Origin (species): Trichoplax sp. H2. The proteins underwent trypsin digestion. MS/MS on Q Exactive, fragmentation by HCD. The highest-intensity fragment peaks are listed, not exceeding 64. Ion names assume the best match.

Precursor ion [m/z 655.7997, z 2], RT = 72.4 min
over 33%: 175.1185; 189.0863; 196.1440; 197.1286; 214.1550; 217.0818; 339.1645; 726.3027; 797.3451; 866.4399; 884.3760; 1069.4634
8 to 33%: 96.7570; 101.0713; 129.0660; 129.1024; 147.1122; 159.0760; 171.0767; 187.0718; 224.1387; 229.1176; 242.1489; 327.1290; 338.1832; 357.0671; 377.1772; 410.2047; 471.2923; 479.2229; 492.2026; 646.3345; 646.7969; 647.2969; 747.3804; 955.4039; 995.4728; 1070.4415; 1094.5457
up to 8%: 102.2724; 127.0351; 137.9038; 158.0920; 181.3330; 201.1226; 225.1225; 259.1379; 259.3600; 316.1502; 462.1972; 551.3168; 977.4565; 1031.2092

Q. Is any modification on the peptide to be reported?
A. No modifications to list.

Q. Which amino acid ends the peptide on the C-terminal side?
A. R, arginine.

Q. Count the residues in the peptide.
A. Length: 12 residues.

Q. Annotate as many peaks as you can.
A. 175.1185 is y1; 377.1772 is y3; 492.2026 is y4; 726.3027 is y6; 797.3451 is y7; 884.3760 is y8; 955.4039 is y9; 1069.4634 is y10; 242.1489 is b2; 158.0920 is y1-NH3; 224.1387 is b2-H2O; 225.1225 is b2-NH3; 338.1832 is b3-H2O; 339.1645 is b3-NH3; 410.2047 is b4-NH3; 101.0713 is a1; 214.1550 is a2; 646.7969 is precursor-H2O++; 159.0760 is int AS; 647.2969 is precursor-H2O++ isotope

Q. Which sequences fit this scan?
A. QLNASAAYDSDR
Confidence: high

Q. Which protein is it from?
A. Syntaxin (TRIADDRAFT_66403, B3S2K7, Trichoplax adhaerens), residues 82 to 93.

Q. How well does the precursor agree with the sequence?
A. -3.8 ppm, based on a calculated m/z of 655.8022.

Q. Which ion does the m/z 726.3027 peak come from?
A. m/z 726.3027, ion y6, the last 6 residues (AYDSDR), charge 1+.

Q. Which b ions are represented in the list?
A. b2.